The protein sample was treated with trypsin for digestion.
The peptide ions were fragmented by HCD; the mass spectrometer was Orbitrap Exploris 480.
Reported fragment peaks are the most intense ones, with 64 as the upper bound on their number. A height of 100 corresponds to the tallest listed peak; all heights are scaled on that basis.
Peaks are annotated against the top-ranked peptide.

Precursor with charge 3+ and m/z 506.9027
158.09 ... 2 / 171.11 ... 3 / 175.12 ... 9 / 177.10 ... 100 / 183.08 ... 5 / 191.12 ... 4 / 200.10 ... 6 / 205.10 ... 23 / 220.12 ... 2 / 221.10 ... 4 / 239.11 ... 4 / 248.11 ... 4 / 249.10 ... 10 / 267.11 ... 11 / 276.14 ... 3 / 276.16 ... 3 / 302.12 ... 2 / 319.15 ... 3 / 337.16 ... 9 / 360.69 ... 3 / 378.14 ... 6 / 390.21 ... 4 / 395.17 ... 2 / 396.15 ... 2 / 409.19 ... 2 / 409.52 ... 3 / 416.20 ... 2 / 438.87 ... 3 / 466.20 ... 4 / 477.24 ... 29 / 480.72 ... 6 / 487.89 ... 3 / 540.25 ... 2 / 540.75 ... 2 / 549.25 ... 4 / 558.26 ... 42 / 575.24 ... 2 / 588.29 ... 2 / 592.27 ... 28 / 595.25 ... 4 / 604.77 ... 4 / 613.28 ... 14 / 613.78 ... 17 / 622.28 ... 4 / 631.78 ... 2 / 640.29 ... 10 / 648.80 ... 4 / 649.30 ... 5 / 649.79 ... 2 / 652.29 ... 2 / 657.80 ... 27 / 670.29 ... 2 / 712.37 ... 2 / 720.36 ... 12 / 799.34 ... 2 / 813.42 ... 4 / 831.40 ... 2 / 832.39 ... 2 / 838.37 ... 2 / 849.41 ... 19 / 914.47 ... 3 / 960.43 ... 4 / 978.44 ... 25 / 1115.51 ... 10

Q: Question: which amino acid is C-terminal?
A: Arginine, symbol R.

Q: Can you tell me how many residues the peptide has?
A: The peptide is 13 residues long.

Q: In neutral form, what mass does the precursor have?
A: Take the m/z, subtract 1.00728, multiply what remains by 3, and you get 1517.686 Da.

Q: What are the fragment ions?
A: y1 = 175.12, y2 = 276.16, y3 = 390.21, y4 = 477.24, y5 = 592.27, y6 = 720.36, y6²⁺ = 360.69, y7 = 849.41, y8 = 978.44, y9 = 1115.51, y9²⁺ = 558.26, y10²⁺ = 622.28, y11²⁺ = 657.80, y11³⁺ = 438.87, y12³⁺ = 487.89, b2 = 205.10, b3 = 276.14, b6 = 670.29, y1-NH3 = 158.09, y5-NH3 = 575.24, y7-H2O = 831.40, y7-H2O²⁺ = 416.20, y8-H2O = 960.43, y8-H2O²⁺ = 480.72, y9-H2O²⁺ = 549.25, y10-H2O²⁺ = 613.28, y10-NH3²⁺ = 613.78, y11-H2O²⁺ = 648.80, y11-NH3²⁺ = 649.30, b6-H2O = 652.29, a2 = 177.10, int AQ = 200.10, int HE-CO = 239.11, int HE-H2O = 249.10, int HE = 267.11, int AQH = 337.16, int QHE = 395.17, int AQHE = 466.20

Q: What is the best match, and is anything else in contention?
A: GFAQHEEKDSNTR - 99%